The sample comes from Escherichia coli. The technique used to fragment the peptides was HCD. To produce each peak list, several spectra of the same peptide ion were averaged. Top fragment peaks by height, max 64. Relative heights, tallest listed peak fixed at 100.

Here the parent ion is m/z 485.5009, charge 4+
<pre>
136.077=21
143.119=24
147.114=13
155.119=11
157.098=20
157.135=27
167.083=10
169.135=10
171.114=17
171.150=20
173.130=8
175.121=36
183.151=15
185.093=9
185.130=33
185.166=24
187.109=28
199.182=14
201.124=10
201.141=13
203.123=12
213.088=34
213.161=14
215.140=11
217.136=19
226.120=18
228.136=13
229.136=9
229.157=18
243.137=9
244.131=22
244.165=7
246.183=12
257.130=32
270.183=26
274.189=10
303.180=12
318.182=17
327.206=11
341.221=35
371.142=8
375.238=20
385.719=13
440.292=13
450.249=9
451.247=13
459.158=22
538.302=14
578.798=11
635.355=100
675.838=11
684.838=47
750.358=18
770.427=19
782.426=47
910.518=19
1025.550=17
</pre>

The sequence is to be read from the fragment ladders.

The neutral mass is 1937.974 Da for the 4+ precursor at m/z 485.5009.

y series, C-terminal end first, starting from the mass of water plus a proton (19.018):
y1 175.121: +156.103 = R
y2 274.189: +99.068 = V
y3 375.238: +101.049 = T
y4 538.302: +163.064 = Y
y5 635.355: +97.053 = P
y6 782.426: +147.071 = F
y7 910.518: +128.092 = K
y8 1025.550: +115.032 = D
Gap between the last y ion and the whole peptide (MH+): 913.43 = residues left unassigned

Reading the b ions from the N-terminus, with a proton (1.007) as the start:
b ion 157.098: +156.091 = a mass that would fit R, or G + V
b ion 270.183: +113.085 = L/I
b ion 341.221: +71.038 = A
b ion 440.292: +99.071 = V

The complement of y 1025.550 lies 474.15 from b 440.292: residues left unassigned

Together the steps give [156.091]LAV[474.15]DKFPYTVR, with each open stretch written as its mass. Any L could be I.

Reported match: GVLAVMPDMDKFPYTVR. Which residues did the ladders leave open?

- GV: calculated 156.090, observed 156.091
- MPDM: calculated 474.161, observed 474.15
Total: 1937.974 Da calculated, 1937.974 Da from the precursor.

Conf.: confident, 99%
Peak identities: y1 = 175.121 | y2 = 274.189 | y3 = 375.238 | y4 = 538.302 | y5 = 635.355 | y5^2 = 318.182 | y6 = 782.426 | y7 = 910.518 | y8 = 1025.550 | y9^2 = 578.798 | y11^2 = 684.838 | y12^2 = 750.358 | b2 = 157.098 | b3 = 270.183 | b4 = 341.221 | b5 = 440.292 | y11-H2O^2 = 675.838 | internal-AV-CO = 143.119 | internal-LA-CO = 157.135 | internal-AV = 171.114 | internal-TV-CO = 173.130 | internal-PD-CO = 185.093 | internal-LA = 185.130 | internal-VL-CO = 185.166 | internal-TV = 201.124 | internal-PD = 213.088 | internal-VL = 213.161 | internal-DK = 244.131 | internal-PDMD = 459.158 | Y immonium = 136.077